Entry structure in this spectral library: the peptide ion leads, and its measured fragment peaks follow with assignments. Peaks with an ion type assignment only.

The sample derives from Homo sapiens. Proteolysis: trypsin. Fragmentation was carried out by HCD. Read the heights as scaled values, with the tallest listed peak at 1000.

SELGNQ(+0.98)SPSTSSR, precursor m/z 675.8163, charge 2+
[171.114, 25] <int. LG>
[172.073, 31] <int. GN>
[175.120, 28] <y1>
[189.089, 194] <a2>
[217.084, 632] <b2>
[244.095, 39] <int. NQ(+0.98)>
[262.153, 38] <y2>
[285.159, 72] <int. LGN>
[301.116, 32] <int. GNQ(+0.98)>
[312.159, 40] <b3-H2O>
[317.664, 24] <y6^2+>
[330.169, 88] <b3>
[349.186, 86] <y3>
[369.179, 43] <b4-H2O>
[387.191, 44] <b4>
[388.150, 23] <int. GNQ(+0.98)S>
[414.203, 61] <int. ELGN>
[450.235, 59] <y4>
[483.224, 45] <b5-H2O>
[484.209, 138] <b5-NH3>
[501.236, 64] <b5>
[502.231, 23] <y10-H2O^2+>
[537.264, 61] <y5>
[558.771, 62] <y11-H2O^2+>
[559.271, 73] <y11-NH3^2+>
[567.778, 128] <y11^2+>
[612.269, 35] <b6-H2O>
[613.255, 59] <b6-NH3>
[630.281, 67] <b6>
[634.321, 1000] <y6>
[666.808, 44] <precursor-H2O^2+>
[667.307, 48] <precursor-NH3^2+>
[700.284, 28] <b7-NH3>
[703.344, 27] <y7-H2O>
[721.354, 954] <y7>
[832.390, 61] <y8-H2O>
[850.398, 284] <y8>
[947.415, 28] <y9-NH3>
[964.442, 278] <y9>
[1003.452, 56] <y10-H2O>
[1004.443, 80] <y10-NH3>
[1021.464, 811] <y10>
[1117.524, 21] <y11-NH3>
[1134.548, 182] <y11>
Confidence: high, 99%

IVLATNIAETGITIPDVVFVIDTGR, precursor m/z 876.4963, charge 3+
[120.081, 172] <immonium F>
[175.119, 66] <y1>
[185.129, 36] <int. LA>
[185.165, 230] <a2>
[187.144, 60] <int. IT-CO>
[197.129, 71] <int. IT-H2O>
[201.123, 69] <int. ID-CO>
[213.087, 207] <int. PD>
[213.160, 271] <b2>
[215.139, 44] <int. IT>
[228.134, 38] <int. NI>
[229.118, 47] <int. ID>
[312.156, 232] <int. PDV>
[326.244, 89] <b3>
[333.188, 191] <y3>
[397.285, 36] <b4>
[411.224, 97] <int. PDVV>
[448.214, 80] <y4>
[558.294, 57] <int. PDVVF>
[561.299, 121] <y5>
[595.348, 33] <b6-NH3>
[609.329, 90] <y11^2+>
[612.379, 47] <b6>
[657.364, 33] <y12-NH3^2+>
[660.368, 144] <y6>
[725.458, 111] <b7>
[807.436, 326] <y7>
[906.503, 179] <y8>
[925.544, 55] <b9>
[1005.574, 93] <y9>
[1026.588, 39] <b10>
[1065.590, 53] <y20^2+>
[1083.610, 50] <b11>
[1120.601, 52] <y10>
[1217.653, 1000] <y11>
[1279.732, 56] <b13-H2O>
[1330.749, 43] <y12>
[1431.782, 55] <y13>
Confidence: high, 99%